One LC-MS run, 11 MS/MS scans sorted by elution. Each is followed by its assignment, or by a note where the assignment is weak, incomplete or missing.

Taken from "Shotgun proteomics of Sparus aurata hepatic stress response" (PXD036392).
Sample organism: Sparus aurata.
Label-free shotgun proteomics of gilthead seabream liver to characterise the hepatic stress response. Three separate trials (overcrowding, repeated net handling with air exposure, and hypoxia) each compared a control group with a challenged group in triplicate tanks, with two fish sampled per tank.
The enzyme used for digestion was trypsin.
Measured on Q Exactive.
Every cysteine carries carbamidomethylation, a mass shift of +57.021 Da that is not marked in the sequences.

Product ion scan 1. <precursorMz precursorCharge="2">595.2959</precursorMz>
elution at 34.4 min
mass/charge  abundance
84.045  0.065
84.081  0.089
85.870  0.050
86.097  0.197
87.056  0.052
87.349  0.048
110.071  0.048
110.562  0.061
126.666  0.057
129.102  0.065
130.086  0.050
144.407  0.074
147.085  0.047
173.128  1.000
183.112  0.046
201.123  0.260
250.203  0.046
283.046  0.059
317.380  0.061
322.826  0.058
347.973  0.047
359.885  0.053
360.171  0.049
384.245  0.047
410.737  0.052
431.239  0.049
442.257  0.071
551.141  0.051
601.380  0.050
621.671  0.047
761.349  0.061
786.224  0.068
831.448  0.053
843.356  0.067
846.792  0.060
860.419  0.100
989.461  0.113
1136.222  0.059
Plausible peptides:
1. SIEVDTNHFK	90%
Elemental formula: C52H80N14O18
Calculated mass: 1188.5775 Da
Mass error: -0.2 ppm
Bonds covered: 4 of 9
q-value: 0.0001
Precursor neutral mass: 1188.577 Da
Order not shown by the fragments: S1-I2, D5-N7, H8-K10
Peak assignments: 84.045 [Imm-E-H2O] | 84.081 [Imm-K-NH3] | 86.097 [Imm-L/I] | 87.056 [Imm-N] | 110.071 [Imm-H] | 129.102 [y1-H2O] | 130.086 [y1-NH3] | 173.128 [a2] | 183.112 [b2-H2O] | 201.123 [b2] | 431.239 [y3] | 761.349 [y6] | 860.419 [y7] | 989.461 [y8]

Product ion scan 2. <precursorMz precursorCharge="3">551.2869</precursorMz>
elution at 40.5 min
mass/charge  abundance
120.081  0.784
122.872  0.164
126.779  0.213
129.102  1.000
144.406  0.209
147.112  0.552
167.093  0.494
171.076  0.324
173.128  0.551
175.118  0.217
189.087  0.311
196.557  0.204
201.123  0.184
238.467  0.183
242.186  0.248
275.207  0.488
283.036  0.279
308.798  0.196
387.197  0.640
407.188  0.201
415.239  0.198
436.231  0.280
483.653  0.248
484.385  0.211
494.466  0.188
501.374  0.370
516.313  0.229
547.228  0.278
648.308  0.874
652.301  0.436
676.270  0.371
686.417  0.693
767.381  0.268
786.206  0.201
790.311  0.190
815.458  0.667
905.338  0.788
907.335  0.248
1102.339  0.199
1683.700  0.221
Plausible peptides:
1. RTECENDFVLIKK	99%
Elemental formula: C71H118N20O23S
Calculated mass: 1650.8399 Da
Mass error: -0.6 ppm
Bonds covered: 8 of 12
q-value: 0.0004
Precursor neutral mass: 1650.839 Da
Order not shown by the fragments: R1-E3, F8-V9
Peak assignments: 120.081 [Imm-F] | 129.102 [y1-H2O] | 147.112 [y1] | 275.207 [y2] | 387.197 [b3] | 501.374 [y4] | 547.228 [b4] | 676.270 [b5] | 790.311 [b6] | 905.338 [b7]

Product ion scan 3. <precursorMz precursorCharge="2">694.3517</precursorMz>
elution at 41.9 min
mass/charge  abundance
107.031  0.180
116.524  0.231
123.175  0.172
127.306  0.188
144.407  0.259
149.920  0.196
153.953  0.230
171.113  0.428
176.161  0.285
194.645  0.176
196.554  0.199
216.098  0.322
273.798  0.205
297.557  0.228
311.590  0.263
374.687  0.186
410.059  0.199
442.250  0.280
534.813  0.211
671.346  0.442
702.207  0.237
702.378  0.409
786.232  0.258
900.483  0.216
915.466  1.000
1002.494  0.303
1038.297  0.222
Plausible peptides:
1. AVSQSPFPSSPQR	90%
Elemental formula: C60H94N18O20
Calculated mass: 1386.6892 Da
Mass error: -0.2 ppm
Bonds covered: 4 of 12
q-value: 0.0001
Precursor neutral mass: 1386.689 Da
Order not shown by the fragments: A1-V2, S3-Q4, P6-F7, P8-R13
Peak assignments: 171.113 [b2] | 671.346 [y6] | 915.466 [y8] | 1002.494 [y9]

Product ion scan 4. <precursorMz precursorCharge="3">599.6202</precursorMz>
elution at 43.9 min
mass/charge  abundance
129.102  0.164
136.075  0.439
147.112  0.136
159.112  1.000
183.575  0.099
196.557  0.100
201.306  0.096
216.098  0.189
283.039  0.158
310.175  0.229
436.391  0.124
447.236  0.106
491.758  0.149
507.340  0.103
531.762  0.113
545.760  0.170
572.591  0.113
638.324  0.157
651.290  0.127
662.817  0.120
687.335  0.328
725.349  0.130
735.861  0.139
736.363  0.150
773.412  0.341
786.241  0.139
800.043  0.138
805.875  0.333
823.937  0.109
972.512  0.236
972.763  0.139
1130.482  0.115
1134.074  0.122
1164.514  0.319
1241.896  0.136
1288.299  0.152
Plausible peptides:
1. SVYGDDREDVTLHYK	90%
Elemental formula: C78H117N21O28
Calculated mass: 1795.8377 Da
Mass error: +0.6 ppm
Bonds covered: 5 of 14
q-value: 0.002
Precursor neutral mass: 1795.839 Da
Order not shown by the fragments: S1-V2, Y3-D5, D6-L12
Peak assignments: 129.102 [y1-H2O] | 136.075 [Imm-Y] | 147.112 [y1] | 159.112 [a2] | 310.175 [y2] | 447.236 [y3] | 638.324 [y10++] | 805.875 [y13++]

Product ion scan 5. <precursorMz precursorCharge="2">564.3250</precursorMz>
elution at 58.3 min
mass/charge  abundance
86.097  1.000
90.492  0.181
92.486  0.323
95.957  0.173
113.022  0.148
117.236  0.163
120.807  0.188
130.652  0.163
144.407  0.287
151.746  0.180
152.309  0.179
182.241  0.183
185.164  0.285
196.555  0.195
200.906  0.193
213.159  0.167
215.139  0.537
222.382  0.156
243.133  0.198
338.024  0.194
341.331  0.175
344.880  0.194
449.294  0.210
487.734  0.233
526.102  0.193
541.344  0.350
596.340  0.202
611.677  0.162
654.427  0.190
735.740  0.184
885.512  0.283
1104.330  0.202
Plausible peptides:
1. LESGSLPVAVR	90%
Elemental formula: C49H86N14O16
Calculated mass: 1126.6346 Da
Mass error: +0.7 ppm
Bonds covered: 3 of 10
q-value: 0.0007
Precursor neutral mass: 1126.635 Da
Order not shown by the fragments: L1-E2, S3-S5, P7-R11
Peak assignments: 86.097 [Imm-L/I] | 215.139 [a2] | 243.133 [b2] | 541.344 [y5] | 654.427 [y6] | 885.512 [y9]

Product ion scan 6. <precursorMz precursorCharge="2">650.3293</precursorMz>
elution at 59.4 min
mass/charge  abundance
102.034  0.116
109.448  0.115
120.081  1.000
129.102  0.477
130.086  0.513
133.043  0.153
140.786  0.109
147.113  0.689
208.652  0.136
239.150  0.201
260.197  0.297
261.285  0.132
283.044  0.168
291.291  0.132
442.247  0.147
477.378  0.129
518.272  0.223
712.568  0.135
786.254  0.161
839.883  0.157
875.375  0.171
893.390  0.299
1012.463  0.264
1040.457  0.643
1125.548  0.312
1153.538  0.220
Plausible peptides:
1. VRDFCQSFLK	90%
Elemental formula: C58H90N16O16S
Calculated mass: 1298.6441 Da
Mass error: -0.1 ppm
Bonds covered: 4 of 9
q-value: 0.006
Precursor neutral mass: 1298.644 Da
Order not shown by the fragments: V1-F4, C5-S7
Peak assignments: 120.081 [Imm-F] | 129.102 [y1-H2O] | 130.086 [y1-NH3] | 133.043 [Imm-C(cam)] | 147.113 [y1] | 239.150 [b2-NH3] | 260.197 [y2] | 518.272 [b4] | 875.375 [b7-H2O] | 893.390 [b7] | 1012.463 [a8] | 1040.457 [b8] | 1125.548 [a9] | 1153.538 [b9]

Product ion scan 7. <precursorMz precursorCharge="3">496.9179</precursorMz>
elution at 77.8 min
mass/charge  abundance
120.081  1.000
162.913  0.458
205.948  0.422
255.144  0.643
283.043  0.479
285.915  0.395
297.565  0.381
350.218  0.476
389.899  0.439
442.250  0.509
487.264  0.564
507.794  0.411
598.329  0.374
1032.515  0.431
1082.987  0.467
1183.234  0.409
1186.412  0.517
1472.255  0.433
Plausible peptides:
1. VHLFTFPCSQPR	90%
Elemental formula: C68H101N19O17S
Calculated mass: 1487.7344 Da
Mass error: -1.7 ppm
Bonds covered: 3 of 11
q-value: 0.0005
Precursor neutral mass: 1487.732 Da
Order not shown by the fragments: V1-L3, F4-T5, F6-C8, S9-R12
Peak assignments: 120.081 [Imm-F] | 255.144 [y2-NH3] | 350.218 [b3] | 487.264 [y4] | 598.329 [b5]

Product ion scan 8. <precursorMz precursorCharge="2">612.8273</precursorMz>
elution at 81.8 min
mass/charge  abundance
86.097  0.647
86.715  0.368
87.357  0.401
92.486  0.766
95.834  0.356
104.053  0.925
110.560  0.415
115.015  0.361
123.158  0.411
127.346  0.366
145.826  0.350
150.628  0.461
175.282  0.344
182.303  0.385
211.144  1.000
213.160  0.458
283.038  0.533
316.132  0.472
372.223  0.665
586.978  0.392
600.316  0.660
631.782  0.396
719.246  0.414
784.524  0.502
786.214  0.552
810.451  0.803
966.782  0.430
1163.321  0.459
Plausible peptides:
1. SPMVPLPMPQK	90%
Elemental formula: C55H93N13O14S2
Calculated mass: 1223.6406 Da
Mass error: -0.5 ppm
Bonds covered: 4 of 10
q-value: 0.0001
Precursor neutral mass: 1223.640 Da
Order not shown by the fragments: S1-M3, P5-L6, P7-M8, P9-K11
Peak assignments: 86.097 [Imm-L/I] | 104.053 [Imm-M] | 316.132 [b3] | 372.223 [y3] | 600.316 [y5] | 810.451 [y7]

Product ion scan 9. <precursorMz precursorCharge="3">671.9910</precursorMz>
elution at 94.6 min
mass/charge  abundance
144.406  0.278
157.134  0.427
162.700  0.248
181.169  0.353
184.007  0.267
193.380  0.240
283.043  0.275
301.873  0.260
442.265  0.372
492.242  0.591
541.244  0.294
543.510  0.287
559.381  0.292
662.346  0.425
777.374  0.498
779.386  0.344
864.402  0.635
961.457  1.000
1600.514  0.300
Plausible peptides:
1. AIPTCTVFYPSDAVSTER	90%
Elemental formula: C88H136N22O30S
Calculated mass: 2012.9513 Da
Mass error: -0.1 ppm
Bonds covered: 5 of 17
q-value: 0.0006
Precursor neutral mass: 2012.951 Da
Order not shown by the fragments: A1-Y9, A13-V14, S15-R18
Peak assignments: 157.134 [a2] | 492.242 [y4] | 662.346 [y6] | 777.374 [y7] | 864.402 [y8] | 961.457 [y9]

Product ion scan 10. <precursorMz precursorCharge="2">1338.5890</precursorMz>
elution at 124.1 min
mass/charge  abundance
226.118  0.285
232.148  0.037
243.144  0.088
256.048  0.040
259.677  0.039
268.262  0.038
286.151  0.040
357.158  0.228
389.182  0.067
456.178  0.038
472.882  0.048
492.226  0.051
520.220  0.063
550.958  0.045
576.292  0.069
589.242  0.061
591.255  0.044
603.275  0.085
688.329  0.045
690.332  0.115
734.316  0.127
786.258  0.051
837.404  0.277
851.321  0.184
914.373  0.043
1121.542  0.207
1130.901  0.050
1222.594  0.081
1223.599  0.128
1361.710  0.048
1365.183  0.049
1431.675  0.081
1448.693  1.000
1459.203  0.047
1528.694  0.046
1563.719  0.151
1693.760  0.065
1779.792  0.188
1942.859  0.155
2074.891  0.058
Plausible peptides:
1. VDYPQMYSEDPETGNIFNCIQR	90%
Elemental formula: C115H170N30O40S2
Calculated mass: 2675.1632 Da
Mass error: +0.1 ppm
Bonds covered: 10 of 21
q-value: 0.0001
Precursor neutral mass: 2675.163 Da
Order not shown by the fragments: V1-Q5, S8-E9, P11-E12, G14-I16, C19-R22
Peak assignments: 226.118 [int PQ] | 286.151 [y2-NH3] | 357.158 [int PQM] | 389.182 [int YPQ] | 520.220 [int YPQM] | 576.292 [y4] | 603.275 [b5] | 690.332 [y5] | 734.316 [b6] | 837.404 [y6] | 1121.542 [y9] | 1222.594 [y10] | 1431.675 [y12-NH3] | 1448.693 [y12] | 1563.719 [y13] | 1779.792 [y15] | 1942.859 [y16]

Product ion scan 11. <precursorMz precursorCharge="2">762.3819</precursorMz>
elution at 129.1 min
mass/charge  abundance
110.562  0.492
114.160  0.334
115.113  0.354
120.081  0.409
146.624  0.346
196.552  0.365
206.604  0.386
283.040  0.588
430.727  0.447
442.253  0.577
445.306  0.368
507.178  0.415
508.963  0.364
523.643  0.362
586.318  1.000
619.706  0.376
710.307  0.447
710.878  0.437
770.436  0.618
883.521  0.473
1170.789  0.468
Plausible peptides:
1. NTFM[+15.9949]MIALPNLDK	55%
2. NTFMM[+15.9949]IALPNLDK	35%
The doubt is over which residue is modified.
Precursor neutral mass: 1522.749 Da
Peak assignments, assuming the first: 120.081 [Imm-F] | 586.318 [y5] | 770.436 [y7] | 883.521 [y8]